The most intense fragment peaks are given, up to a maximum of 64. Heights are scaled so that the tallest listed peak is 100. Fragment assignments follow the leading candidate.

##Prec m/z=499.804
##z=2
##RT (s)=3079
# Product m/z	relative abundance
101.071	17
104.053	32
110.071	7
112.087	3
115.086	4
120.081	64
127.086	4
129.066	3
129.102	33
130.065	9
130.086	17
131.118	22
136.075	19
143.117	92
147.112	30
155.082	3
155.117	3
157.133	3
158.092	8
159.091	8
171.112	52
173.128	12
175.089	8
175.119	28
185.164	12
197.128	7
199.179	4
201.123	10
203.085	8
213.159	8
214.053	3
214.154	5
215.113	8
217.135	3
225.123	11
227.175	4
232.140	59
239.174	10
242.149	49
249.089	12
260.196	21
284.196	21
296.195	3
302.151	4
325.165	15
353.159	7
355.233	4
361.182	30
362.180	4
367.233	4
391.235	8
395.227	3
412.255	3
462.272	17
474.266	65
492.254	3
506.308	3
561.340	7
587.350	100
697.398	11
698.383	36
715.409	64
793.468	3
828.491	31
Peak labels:
101.07,imm Q
112.09,imm R-NH3
143.12,a2
158.09,y1-NH3
171.11,b2
175.12,y1
199.18,internal-LL-CO
214.15,internal-LQ-CO
215.11,y2-NH3
227.18,internal-LL
232.14,y2
242.15,internal-LQ
284.20,b3
355.23,internal-LLQ
361.18,y3
395.23,b4-NH3
412.26,b4
474.27,y4
587.35,y5
697.40,y6-H2O
698.38,y6-NH3
715.41,y6
828.49,y7
Possible sequences:
* GLLQLLEGR	0.99
Modifications: none | Chemical formula: C44H79N13O13 | Cleavages seen: 7 of 8 | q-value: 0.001 | Precursor neutral mass: 997.593 Da | Residues whose order the peaks leave open: G1-L2

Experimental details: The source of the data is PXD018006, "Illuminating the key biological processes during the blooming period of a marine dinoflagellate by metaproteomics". This one is from Prorocentrum donghaiense. Metaproteomic comparison of field-collected cells of the bloom-forming marine dinoflagellate Prorocentrum donghaiense at non-bloom, mid-bloom and late-bloom stages, asking how high biomass growth is sustained under low CO2 and inorganic nutrients. The deposited runs appear to be high-pH fractions of peptide samples. Sample details: material: cells (field phytoplankton); setting: coastal sea, dinoflagellate bloom area; extract: tryptic peptides, high-pH reversed-phase fraction. Enzyme used for proteolysis: trypsin. The measurements used Q Exactive HF as the mass spectrometer and HCD for fragmentation.